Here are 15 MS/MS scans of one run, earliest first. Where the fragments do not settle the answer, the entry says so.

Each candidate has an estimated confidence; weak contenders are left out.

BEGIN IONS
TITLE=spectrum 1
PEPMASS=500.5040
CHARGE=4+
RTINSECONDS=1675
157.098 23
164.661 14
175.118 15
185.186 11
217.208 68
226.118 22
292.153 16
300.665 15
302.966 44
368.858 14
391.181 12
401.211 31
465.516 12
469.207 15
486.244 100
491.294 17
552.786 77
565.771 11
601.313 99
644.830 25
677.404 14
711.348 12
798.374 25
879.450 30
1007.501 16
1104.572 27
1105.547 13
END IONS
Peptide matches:
1. SRQNPQSPPQDSSVTSKR (prob. 99%)
Monoisotopic mass: 1997.9879 Da; Share of listed intensity explained: 73%; Bonds covered: 10 of 17; Protein: Protein deacetylase HDAC6 (HDAC6, Q9UBN7); Observed mass: 1997.987 Da
Peak annotations:
y1	175.118
y4	491.294
y6	677.404
y8	879.450
y9	1007.501
y10	1104.572
y10^2	552.786
y10^3	368.858
y11^2	601.313
y11^3	401.211
y12^2	644.830
b4	486.244
b5^2	292.153
b6	711.348
b7	798.374
b4-NH3	469.207
b7-NH3^2	391.181
internal PQ	226.118

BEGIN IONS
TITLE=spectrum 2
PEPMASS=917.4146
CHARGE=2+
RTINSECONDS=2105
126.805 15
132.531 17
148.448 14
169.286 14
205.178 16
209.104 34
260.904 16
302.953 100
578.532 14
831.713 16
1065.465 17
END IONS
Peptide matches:
1. HASDASSISGSSNTEEVR (prob. 60%)
2. none of these (prob. 40%)
Observed mass: 1832.815 Da
Peak annotations:
y10	1065.465
b2	209.104

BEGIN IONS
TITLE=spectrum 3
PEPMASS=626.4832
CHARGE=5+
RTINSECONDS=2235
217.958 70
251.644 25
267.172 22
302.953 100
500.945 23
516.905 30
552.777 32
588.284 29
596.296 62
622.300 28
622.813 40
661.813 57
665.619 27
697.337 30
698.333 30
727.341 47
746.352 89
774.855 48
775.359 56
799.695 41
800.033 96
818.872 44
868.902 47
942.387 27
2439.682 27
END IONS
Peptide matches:
1. SSLSNNEC[Carbamidomethyl]GSLDKTSPEMSNSNNDERKK (prob. 90%)
Monoisotopic mass: 3127.3782 Da; Share of listed intensity explained: 59%; Bonds covered: 10 of 27; Protein: Telomere-associated protein RIF1 (RIF1, Q5UIP0); Observed mass: 3127.380 Da
Peak annotations:
y9^2	552.777
y10^2	596.296
y11^2	661.813
y13^2	774.855
y13^3	516.905
y15^2	868.902
y16^3	622.300
y18^3	698.333
y19^3	727.341
y20^3	746.352
y21^3	799.695
y13^2 M+1	775.359
y21^3 M+1	800.033

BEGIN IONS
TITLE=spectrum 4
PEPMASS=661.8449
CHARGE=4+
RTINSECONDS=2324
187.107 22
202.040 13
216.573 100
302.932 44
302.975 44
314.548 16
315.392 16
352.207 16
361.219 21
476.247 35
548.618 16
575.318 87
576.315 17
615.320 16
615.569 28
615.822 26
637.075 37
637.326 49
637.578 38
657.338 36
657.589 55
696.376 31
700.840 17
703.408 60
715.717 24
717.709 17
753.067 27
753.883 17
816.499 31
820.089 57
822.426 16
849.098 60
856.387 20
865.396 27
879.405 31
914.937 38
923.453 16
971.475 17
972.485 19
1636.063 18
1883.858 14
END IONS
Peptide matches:
1. VSSDLKEKNHDSQSSSVLKVDSVR (prob. 90%)
Monoisotopic mass: 2643.3464 Da; Share of listed intensity explained: 66%; Bonds covered: 11 of 23; Protein: DBF4-type zinc finger-containing protein 2 (ZDBF2, Q9HCK1); Observed mass: 2643.350 Da
Peak annotations:
y3	361.219
y4	476.247
y5	575.318
y6	703.408
y6^2	352.207
y7	816.499
y13^2	696.376
y14^2	753.883
y15^2	822.426
y15^3	548.618
y22^3	820.089
y22^4	615.320
y23^3	849.098
y23^4	637.075
b2	187.107
b16^2	865.396
b17^2	914.937
b18^2	971.475
b16-H2O^2	856.387
parent-H2O^4	657.338
parent-NH3^4	657.589
y22^4 M+1	615.569
y22^4 M+2	615.822
y23^4 M+1	637.326
y23^4 M+2	637.578

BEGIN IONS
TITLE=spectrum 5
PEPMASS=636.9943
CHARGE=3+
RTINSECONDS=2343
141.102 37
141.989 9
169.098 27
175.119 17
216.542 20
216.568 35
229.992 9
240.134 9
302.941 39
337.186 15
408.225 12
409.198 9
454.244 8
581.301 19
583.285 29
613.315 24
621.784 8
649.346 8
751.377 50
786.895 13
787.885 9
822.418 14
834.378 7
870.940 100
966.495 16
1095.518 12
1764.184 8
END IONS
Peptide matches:
1. APPAAPAAEEPGNPGGPPRR (prob. 90%)
Monoisotopic mass: 1907.9602 Da; Share of listed intensity explained: 58%; Bonds covered: 7 of 19; Protein: Isoform 2 of NHS-like protein 3 (NHSL3, Q9P206-2); Observed mass: 1907.961 Da
Peak annotations:
y1	175.119
y9^2	454.244
y15^2	751.377
y16^2	786.895
y17^2	822.418
y18^2	870.940
y19^3	613.315
b2	169.098
b4	337.186
b5	408.225
a2	141.102
internal PAA	240.134

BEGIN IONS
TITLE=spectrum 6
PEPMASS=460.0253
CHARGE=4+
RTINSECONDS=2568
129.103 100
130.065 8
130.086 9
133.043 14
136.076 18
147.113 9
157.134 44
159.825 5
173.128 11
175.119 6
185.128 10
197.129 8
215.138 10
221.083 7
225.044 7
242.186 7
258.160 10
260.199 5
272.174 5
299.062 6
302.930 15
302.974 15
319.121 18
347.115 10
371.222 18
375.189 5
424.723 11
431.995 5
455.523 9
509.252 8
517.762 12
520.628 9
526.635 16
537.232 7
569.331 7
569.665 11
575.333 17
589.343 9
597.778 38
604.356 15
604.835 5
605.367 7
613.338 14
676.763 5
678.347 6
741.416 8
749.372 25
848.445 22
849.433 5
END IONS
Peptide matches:
1. LKEIKEELLHSEKLK (prob. 99%)
Monoisotopic mass: 1836.0720 Da; Share of listed intensity explained: 36%; Bonds covered: 8 of 14; Protein: Probable ATP-dependent RNA helicase DDX56 (DDX56, Q9NY93); Observed mass: 1836.072 Da
Peak annotations:
y1	147.113
y2	260.199
y5	604.356
y6	741.416
y10^2	613.338
y14^3	575.333
b2	242.186
b3	371.222
b13^3	526.635
y1-H2O	129.103
y1-NH3	130.086
y10-NH3^2	604.835
parent-H2O^4	455.523

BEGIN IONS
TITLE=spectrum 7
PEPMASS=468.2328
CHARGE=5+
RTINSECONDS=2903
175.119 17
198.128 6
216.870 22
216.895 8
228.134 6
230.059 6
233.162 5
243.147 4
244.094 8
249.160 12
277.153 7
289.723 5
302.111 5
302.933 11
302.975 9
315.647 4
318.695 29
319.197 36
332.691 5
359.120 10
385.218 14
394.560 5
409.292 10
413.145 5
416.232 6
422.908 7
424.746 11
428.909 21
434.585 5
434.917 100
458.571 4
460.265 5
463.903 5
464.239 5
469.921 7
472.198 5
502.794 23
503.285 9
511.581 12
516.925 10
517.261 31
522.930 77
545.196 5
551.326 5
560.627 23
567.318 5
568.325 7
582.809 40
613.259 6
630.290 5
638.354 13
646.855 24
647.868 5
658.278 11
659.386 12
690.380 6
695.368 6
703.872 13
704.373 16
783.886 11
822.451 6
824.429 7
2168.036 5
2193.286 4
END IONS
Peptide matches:
1. INEDWLC[Carbamidomethyl]NKC[Carbamidomethyl]GVQNFKRR (prob. 99%)
Monoisotopic mass: 2336.1266 Da; Share of listed intensity explained: 37%; Bonds covered: 10 of 17; Protein: RNA-binding protein 10 (RBM10, P98175); Observed mass: 2336.128 Da
Peak annotations:
y1	175.119
y6^2	424.746
y8^2	502.794
y9^2	582.809
y10^2	646.855
y11^2	703.872
y12^2	783.886
y12^3	522.930
y13^3	560.627
b2	228.134
b4	472.198
b5	658.278
y6-NH3^2	416.232
y11-NH3^2	695.368
a5	630.290
internal NED	359.120
internal NEDW	545.196
y11^2 M+1	704.373

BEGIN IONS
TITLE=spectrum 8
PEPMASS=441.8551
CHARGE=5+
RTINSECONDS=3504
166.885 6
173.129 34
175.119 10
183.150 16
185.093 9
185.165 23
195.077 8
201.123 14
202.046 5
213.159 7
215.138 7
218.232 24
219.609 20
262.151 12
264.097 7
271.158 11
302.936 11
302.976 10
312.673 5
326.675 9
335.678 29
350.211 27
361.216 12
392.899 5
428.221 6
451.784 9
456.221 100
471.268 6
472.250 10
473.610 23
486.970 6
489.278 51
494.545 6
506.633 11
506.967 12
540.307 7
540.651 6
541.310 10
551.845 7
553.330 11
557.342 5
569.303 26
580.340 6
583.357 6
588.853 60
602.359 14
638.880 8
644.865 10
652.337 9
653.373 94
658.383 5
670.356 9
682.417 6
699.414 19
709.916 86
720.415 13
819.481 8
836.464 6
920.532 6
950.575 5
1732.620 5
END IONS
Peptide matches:
1. ETSRITVLEALRHPIQVSR (prob. 99%)
Monoisotopic mass: 2204.2389 Da; Share of listed intensity explained: 73%; Bonds covered: 13 of 18; Observed mass: 2204.239 Da
Peak annotations:
y1	175.119
y2	262.151
y3	361.216
y4	489.278
y5	602.359
y6	699.414
y6^2	350.211
y7	836.464
y9^2	553.330
y10^2	588.853
y10^3	392.899
y11^2	653.373
y12^2	709.916
y12^3	473.610
y13^3	506.633
y14^3	540.307
y4-H2O	471.268
y4-NH3	472.250
y10-NH3^2	580.340
y11-NH3^2	644.865
b4-H2O	456.221
b5-H2O	569.303
b6-H2O	670.356
b6-H2O^2	335.678
internal TV-CO	173.129
internal VL-CO	185.165
internal TV	201.123
internal VL	213.159
internal IT	215.138
y13^3 M+1	506.967

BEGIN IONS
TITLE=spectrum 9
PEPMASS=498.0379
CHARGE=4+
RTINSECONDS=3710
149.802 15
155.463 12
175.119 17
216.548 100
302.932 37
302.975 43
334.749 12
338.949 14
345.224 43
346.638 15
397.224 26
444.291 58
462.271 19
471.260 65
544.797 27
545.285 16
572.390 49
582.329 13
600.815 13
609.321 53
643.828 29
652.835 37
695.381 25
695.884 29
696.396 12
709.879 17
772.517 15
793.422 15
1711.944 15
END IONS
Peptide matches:
1. RTRLGLEDFESLKVIGR (prob. 99%)
Monoisotopic mass: 1988.1167 Da; Share of listed intensity explained: 53%; Bonds covered: 9 of 16; Protein: Serine/threonine-protein kinase 38 (STK38, Q15208); Observed mass: 1988.122 Da
Peak annotations:
y1	175.119
y3	345.224
y4	444.291
y5	572.390
y7	772.517
y10^2	582.329
b8^2	471.260
b9^2	544.797
b10^2	609.321
b11^2	652.835
b3-NH3	397.224
b10-NH3^2	600.815
b11-H2O^2	643.828

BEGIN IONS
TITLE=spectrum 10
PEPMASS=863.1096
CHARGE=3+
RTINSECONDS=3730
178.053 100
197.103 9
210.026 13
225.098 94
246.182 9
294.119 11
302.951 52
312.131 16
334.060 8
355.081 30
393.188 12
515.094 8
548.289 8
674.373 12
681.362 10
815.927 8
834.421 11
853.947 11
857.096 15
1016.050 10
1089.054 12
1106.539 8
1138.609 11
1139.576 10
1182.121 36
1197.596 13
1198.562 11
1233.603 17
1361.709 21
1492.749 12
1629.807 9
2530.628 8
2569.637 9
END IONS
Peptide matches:
1. SHSVFSVTIHMKETTIDGEELVK (prob. 90%)
Monoisotopic mass: 2586.3000 Da; Share of listed intensity explained: 52%; Bonds covered: 9 of 22; Protein: Kinesin-like protein KIF11 (KIF11, P52732); Observed mass: 2586.307 Da
Peak annotations:
y2	246.182
y6	674.373
y11	1233.603
y12	1361.709
y12^2	681.362
y13	1492.749
y14	1629.807
y19^2	1089.054
y20^2	1138.609
y21^2	1182.121
b2	225.098
b3	312.131
b10^2	548.289
b3-H2O	294.119
b4-H2O	393.188
b15-H2O^2	834.421
a2	197.103
parent-H2O^3	857.096

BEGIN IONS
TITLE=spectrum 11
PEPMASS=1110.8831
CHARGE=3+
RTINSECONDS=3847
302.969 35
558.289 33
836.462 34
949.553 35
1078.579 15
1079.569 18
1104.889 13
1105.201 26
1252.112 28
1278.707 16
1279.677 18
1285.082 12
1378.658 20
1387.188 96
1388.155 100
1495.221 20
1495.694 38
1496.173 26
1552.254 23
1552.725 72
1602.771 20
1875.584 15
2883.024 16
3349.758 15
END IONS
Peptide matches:
1. KVNSEPSSPYREEQGSGGYSLEIGSLAAVYR (prob. 60%)
2. none of these (prob. 40%)
Observed mass: 3329.627 Da
Peak annotations:
y8	836.462
y9	949.553
y10	1078.579
y12	1278.707
y26^2	1387.188
y28^2	1495.221
y29^2	1552.254
b5	558.289
y26-NH3^2	1378.658
parent-H2O^3	1104.889
parent-NH3^3	1105.201

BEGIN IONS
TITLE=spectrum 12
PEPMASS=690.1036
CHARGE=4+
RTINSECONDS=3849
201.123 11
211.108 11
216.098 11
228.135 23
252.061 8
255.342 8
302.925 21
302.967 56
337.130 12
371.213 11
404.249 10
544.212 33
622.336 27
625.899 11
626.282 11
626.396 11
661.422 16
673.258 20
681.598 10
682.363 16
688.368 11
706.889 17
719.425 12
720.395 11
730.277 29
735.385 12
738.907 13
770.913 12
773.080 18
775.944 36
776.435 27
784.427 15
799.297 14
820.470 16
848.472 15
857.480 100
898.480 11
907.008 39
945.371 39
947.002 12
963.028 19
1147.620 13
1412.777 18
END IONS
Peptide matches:
1. HYNEEGSQVYNDAHILEKLLKEK (prob. 90%)
Monoisotopic mass: 2756.3770 Da; Share of listed intensity explained: 49%; Bonds covered: 9 of 22; Protein: Protein polybromo-1 (PBRM1, Q86U86); Observed mass: 2756.385 Da
Peak annotations:
y3	404.249
y10^2	625.899
y11^2	661.422
y13^2	775.944
y14^2	857.480
y15^2	907.008
b4	544.212
b5	673.258
b5^2	337.130
b6	730.277
b8	945.371
y14-H2O^2	848.472
b7-H2O	799.297
internal SQ	216.098
internal QV	228.135
y10^2 M+1	626.396

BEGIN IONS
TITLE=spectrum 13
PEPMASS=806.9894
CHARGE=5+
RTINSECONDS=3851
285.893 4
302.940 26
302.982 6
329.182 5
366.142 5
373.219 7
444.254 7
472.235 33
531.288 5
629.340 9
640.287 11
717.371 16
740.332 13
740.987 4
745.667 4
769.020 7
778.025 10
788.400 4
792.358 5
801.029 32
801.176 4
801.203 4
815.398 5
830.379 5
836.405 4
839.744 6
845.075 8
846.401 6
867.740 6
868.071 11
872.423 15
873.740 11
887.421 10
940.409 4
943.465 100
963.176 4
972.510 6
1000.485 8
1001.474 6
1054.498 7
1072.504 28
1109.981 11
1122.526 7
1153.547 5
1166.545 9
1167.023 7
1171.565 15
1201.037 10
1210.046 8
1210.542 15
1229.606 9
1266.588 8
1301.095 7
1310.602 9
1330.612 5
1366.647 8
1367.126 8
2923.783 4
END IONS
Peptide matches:
1. LSPSTSGPHSHDYLPQEREGEGGLSLQVEPEWRNEL (prob. 90%)
Monoisotopic mass: 4029.9093 Da; Share of listed intensity explained: 47%; Bonds covered: 12 of 35; Protein: Helicase MOV-10 (MOV10, Q9HCE1); Observed mass: 4029.911 Da
Peak annotations:
y4	531.288
y5	717.371
y6	846.401
y7	943.465
y7^2	472.235
y8	1072.504
y9	1171.565
y30^3	1153.547
b21^3	769.020
b23^2	1210.046
b24^2	1266.588
b25^3	873.740
b26^2	1366.647
y8-H2O	1054.498
b23-H2O^2	1201.037
b25-H2O^2	1301.095
internal SLQ	329.182
b23^2 M+1	1210.542

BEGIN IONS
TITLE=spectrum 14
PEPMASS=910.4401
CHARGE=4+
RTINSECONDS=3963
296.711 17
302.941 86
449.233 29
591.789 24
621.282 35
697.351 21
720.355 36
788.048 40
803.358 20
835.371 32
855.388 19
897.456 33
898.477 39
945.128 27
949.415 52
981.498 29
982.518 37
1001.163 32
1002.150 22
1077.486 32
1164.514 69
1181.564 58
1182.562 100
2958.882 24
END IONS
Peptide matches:
1. RHPSIKVTAEDFVHDVEQSADISQNDVEETSR (prob. 60%)
2. none of these (prob. 40%)
Observed mass: 3637.731 Da
Peak annotations:
y5	621.282
y6	720.355
y7	835.371
y8	949.415
y9	1077.486
y10	1164.514
b21^2	1181.564
b21^3	788.048
b24^3	897.456

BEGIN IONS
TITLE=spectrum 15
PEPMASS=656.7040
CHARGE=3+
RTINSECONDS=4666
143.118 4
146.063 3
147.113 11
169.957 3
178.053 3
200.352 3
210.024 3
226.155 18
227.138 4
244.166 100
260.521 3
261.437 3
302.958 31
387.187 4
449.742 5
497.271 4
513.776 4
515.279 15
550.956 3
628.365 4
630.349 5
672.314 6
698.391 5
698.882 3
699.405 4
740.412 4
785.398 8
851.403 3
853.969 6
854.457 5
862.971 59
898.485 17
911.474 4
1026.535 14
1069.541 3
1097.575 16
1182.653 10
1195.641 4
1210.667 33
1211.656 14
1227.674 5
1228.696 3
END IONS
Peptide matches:
1. [Acetyl]-MDLNRIIQALKGTIDPK (prob. 99%)
Monoisotopic mass: 1967.0874 Da; Share of listed intensity explained: 71%; Bonds covered: 10 of 16; Protein: Importin-8 (IPO8, O15397); Observed mass: 1967.090 Da
Peak annotations:
y1	147.113
y2	244.166
y6	630.349
b5	672.314
b6	785.398
b7	898.485
b7^2	449.742
b8	1026.535
b8^2	513.776
b9	1097.575
b10	1210.667
b12^2	698.391
b15^2	862.971
y2-H2O	226.155
y2-NH3	227.138
b13-NH3^2	740.412
b15-H2O^2	853.969
b15-NH3^2	854.457
a1	146.063
internal GTID	387.187

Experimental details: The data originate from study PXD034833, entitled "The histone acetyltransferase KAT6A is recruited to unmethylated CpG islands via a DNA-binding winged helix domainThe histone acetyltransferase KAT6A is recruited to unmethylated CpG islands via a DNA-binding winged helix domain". In terms of species, the sample is from Homo sapiens. Affinity purification–mass spectrometry to identify interaction partners of the histone acetyltransferase KAT6A. FLAG-HA-tagged wild-type KAT6A, a winged helix WH1 KQ-AA DNA-binding mutant and a FLAG-HA-GFP control were stably expressed in HEK293 cells and immunoprecipitated, in biological triplicates. For digestion, trypsin was used. The instrument was Q Exactive HF, and the fragmentation method was HCD.